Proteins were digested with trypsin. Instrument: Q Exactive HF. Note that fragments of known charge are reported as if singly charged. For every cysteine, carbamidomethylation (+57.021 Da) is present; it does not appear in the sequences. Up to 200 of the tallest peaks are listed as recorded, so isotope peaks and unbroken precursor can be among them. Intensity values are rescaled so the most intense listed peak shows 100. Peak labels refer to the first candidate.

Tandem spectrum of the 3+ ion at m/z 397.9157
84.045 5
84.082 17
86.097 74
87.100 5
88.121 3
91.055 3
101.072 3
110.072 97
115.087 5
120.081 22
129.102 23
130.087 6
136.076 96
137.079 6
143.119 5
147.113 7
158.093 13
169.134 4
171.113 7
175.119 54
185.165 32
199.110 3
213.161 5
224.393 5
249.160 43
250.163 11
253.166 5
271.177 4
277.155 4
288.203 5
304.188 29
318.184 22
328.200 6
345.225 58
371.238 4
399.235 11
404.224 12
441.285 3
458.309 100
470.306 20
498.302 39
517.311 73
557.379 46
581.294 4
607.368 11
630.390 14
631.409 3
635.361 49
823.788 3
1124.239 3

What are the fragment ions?
84.05 = imm(E-H2O), 86.10 = imm(L/I), 87.10 = imm(L/I) 13C, 110.07 = imm(H), 143.12 = int IG-CO, 158.09 = y(1)-NH3, 171.11 = int IG, 175.12 = y(1), 185.17 = int VI-CO, 213.16 = int VI, 253.17 = b(2)-NH3, 271.18 = y(2)-NH3, 288.20 = y(2), 318.18 = b(5)++, 328.20 = y(3)-NH3, 345.23 = y(3), 371.24 = a(3), 441.29 = y(4)-NH3, 458.31 = y(4), 470.31 = a(4), 498.30 = b(4), 557.38 = y(5), 607.37 = a(5), 635.36 = b(5)

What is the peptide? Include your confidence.
IREVHVIGIR, very high

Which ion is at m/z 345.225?
mz=345.225; ion=y(3); description=the last 3 residues (GIR), charge 1+

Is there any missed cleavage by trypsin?
1 missed, following R2.

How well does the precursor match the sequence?
The deviation from the calculated m/z of 397.9155 is +0.4 ppm.

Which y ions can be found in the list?
y1, y2, y3, y4 and y5.